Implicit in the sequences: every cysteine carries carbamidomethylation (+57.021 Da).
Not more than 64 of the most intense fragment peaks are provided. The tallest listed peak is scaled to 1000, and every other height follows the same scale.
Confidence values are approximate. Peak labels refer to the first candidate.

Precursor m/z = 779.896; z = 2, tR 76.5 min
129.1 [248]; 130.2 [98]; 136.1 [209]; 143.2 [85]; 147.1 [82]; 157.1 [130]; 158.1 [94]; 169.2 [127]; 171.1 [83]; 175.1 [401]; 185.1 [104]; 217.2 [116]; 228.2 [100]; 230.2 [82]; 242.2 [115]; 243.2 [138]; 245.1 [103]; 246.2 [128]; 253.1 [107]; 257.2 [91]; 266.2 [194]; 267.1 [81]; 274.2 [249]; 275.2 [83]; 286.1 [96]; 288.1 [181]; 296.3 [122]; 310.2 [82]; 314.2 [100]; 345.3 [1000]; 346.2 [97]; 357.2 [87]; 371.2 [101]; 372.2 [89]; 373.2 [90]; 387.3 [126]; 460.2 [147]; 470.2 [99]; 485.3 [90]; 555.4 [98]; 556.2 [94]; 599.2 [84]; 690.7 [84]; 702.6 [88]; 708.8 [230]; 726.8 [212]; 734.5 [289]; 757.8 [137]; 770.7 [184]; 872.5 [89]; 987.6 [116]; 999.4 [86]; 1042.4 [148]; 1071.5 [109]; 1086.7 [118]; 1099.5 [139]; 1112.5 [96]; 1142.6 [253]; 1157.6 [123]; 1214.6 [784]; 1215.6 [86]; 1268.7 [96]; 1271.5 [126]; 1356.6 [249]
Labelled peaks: 175.1 y1 +R, 288.1 y2 +I, 345.3 y3 +G, 460.2 y4 +D, 274.2 b2 +LC, 387.3 b3 +L, 1099.5 b9, 1214.6 b10 +D, 1271.5 b11 +G, 157.1 y1-H2O, 1042.4 y9-NH3, 1268.7 y11-NH3, 246.2 a2, 1215.6 b10+i
Peptide candidates: {"LCLISTFLEDGIR + a sodium ion in place of a proton (+21.982 Da) (site open)": "very likely, 90%"}
Protein's organism: Homo sapiens; Observed mass: 1557.777 Da

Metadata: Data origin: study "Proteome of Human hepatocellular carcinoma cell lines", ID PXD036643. Species sampled: Homo sapiens. Experimental condition: run type: fraction series; strain: HCCLM3; material: cultured cells; health: hepatocellular carcinoma; medium: DMEM with 10% fetal bovine serum; extract: whole-cell lysate tryptic peptides, high-pH reversed-phase fractionated; fraction: 1. For digestion, trypsin was used. Which instrument and fragmentation? Q Exactive HF and HCD. Fragment m/z values are accurate only to about 0.5.